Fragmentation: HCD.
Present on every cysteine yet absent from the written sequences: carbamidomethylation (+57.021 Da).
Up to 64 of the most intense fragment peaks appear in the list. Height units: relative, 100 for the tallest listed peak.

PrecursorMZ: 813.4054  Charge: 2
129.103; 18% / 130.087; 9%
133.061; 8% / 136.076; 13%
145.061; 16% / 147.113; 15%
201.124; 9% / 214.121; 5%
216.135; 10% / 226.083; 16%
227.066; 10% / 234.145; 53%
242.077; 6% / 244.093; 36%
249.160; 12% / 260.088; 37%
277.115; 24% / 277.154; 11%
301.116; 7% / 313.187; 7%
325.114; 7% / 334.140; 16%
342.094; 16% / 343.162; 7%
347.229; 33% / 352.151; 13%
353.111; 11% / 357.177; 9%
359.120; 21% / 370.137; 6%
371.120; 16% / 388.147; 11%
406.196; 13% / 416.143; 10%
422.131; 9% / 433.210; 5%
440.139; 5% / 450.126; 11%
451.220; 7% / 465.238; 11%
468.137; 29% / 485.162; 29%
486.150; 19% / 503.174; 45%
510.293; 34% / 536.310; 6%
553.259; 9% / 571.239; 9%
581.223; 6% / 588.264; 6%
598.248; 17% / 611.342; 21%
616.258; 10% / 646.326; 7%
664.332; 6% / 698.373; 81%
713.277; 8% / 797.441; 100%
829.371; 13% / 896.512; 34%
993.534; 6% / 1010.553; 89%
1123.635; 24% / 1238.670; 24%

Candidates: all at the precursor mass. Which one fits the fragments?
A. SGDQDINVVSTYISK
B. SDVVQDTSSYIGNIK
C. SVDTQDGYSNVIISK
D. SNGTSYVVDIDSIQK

Final answer: A, SGDQDINVVSTYISK.

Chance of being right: 99%
Assigned peaks: y1-H2O = 129.103, y1-NH3 = 130.087, Imm-Y = 136.076, b2 = 145.061, y1 = 147.113, int(IS) = 201.124, int(NV) = 214.121, y2-H2O = 216.135, y2 = 234.145, b3-H2O = 242.077, int(DQ) = 244.093, int(YI-CO) = 249.160, b3 = 260.088, int(YI) = 277.154, int(GDQ) = 301.116, int(NVV) = 313.187, int(STY-H2O) = 334.140, int(DIN) = 343.162, y3 = 347.229, int(STY) = 352.151, int(QDI) = 357.177, int(DQD) = 359.120, b4-H2O = 370.137, b4-NH3 = 371.120, b4 = 388.147, int(GDQD) = 416.143, int(VSTY) = 451.220, int(STYI) = 465.238, b5-H2O = 485.162, b5-NH3 = 486.150, b5 = 503.174, y4 = 510.293, a6 = 588.264, b6-H2O = 598.248, y5 = 611.342, b6 = 616.258, y6 = 698.373, b7-NH3 = 713.277, y7 = 797.441, b8 = 829.371, y8 = 896.512, y9-NH3 = 993.534, y9 = 1010.553, y10 = 1123.635, y11 = 1238.670